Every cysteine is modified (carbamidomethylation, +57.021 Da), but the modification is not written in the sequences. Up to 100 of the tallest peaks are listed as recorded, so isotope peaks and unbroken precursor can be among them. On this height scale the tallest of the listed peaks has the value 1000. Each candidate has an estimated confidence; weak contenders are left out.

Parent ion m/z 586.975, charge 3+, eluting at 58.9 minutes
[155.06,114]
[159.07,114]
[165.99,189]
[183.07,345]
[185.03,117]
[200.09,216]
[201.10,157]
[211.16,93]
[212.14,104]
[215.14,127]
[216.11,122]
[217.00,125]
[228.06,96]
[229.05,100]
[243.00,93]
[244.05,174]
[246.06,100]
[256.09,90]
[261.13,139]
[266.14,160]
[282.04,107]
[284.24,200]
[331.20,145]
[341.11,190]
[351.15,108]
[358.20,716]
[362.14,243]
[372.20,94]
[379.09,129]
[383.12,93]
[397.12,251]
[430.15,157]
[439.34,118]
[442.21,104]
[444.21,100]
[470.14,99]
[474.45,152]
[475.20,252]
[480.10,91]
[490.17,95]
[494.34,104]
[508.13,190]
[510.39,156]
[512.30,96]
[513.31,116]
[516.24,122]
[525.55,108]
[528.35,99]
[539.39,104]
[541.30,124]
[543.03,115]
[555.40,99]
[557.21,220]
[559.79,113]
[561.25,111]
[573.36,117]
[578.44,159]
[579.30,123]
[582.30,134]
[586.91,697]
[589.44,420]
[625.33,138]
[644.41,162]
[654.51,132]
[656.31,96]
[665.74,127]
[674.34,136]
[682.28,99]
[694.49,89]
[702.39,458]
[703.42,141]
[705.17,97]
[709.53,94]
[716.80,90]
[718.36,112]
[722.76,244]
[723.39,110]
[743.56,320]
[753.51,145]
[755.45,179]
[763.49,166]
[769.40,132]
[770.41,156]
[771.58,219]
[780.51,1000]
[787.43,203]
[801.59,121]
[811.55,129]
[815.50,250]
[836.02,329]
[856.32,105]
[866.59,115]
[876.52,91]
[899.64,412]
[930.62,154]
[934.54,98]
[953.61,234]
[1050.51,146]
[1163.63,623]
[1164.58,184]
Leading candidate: AQDGSHPLSLQDLIEK[Label:13C(6)15N(2)], probability 99%
Modified residues: a heavy SILAC label on K16 | Molecular formula: C69[13C]6H123N19[15N]2O27 | Calculated monoisotopic mass: 1757.9039 Da | Cleavages seen: 10 of 15 | Neutral mass: 1757.903 Da | Residues the ladder does not order: A1-Q2, D3-G4, S5-H6, P7-L8, Q11-D12
Identified fragments: y(1) (155.06), y(2) (284.24), y(3) (397.12), y(4) (510.39), y(6) (753.51), y(7) (866.59), y(8) (953.61), y(10) (1163.63), y(10)++ (582.30), y(12)++ (694.49), y(14)++ (780.51), b(2) (200.09), b(4) (372.20), b(2)-NH3 (183.07), y(5) or b(12)++ (625.33), y(10) iso1 (1164.58)

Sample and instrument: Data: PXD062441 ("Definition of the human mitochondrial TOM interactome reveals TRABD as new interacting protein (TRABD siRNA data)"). The sample was obtained from Homo sapiens. Cleaved with trypsin. MS2 spectra: HCD, acquired on Orbitrap Ascend. Expect fragment mass errors of up to 0.5 m/z.